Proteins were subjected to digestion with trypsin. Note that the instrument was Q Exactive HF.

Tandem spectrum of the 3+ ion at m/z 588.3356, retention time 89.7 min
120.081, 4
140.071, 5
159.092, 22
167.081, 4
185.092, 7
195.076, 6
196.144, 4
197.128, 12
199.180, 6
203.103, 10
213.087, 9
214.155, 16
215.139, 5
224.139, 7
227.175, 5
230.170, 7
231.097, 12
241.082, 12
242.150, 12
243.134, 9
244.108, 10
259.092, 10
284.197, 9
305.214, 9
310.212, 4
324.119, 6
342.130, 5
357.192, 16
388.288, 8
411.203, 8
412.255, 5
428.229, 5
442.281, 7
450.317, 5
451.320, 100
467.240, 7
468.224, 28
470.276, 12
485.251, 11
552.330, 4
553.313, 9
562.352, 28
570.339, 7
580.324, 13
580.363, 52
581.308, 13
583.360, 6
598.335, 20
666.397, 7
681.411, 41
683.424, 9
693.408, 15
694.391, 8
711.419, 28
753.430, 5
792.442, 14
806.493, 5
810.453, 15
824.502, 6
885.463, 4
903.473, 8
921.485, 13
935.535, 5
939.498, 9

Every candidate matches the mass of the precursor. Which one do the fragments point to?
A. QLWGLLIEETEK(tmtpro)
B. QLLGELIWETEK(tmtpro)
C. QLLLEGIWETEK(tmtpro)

A, namely QLWGLLIEETEK(tmtpro). b and y ions matched in the spectrum: 11 for A, 6 for B and 5 for C.

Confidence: near certain
Peak identities:
ion	m/z
Imm-W	159.092
LL-CO internal	199.180
ET-CO internal	203.103
ET-H2O internal	213.087
a2+	214.155
IE-CO internal	215.139
b2-H2O+	224.139
LL internal	227.175
ET internal	231.097
EE-H2O internal	241.082
b2+	242.150
IE internal	243.134
WG internal	244.108
EE internal	259.092
GLL internal	284.197
cleaved tag	305.214
LWG internal	357.192
b3-NH3+	411.203
b3+	428.229
y1+	451.320
b4-H2O+	467.240
b4-NH3+	468.224
LWGL internal	470.276
b4+	485.251
y2-H2O+	562.352
a5+	570.339
b5-H2O+	580.324
y2+	580.363
b5-NH3+	581.308
b5+	598.335
y3+	681.411
a6+	683.424
b6-H2O+	693.408
b6-NH3+	694.391
b6+	711.419
y4-H2O+	792.442
b7-H2O+	806.493
y4+	810.453
b7+	824.502
y5-H2O+	921.485
b8-H2O+	935.535
y5+	939.498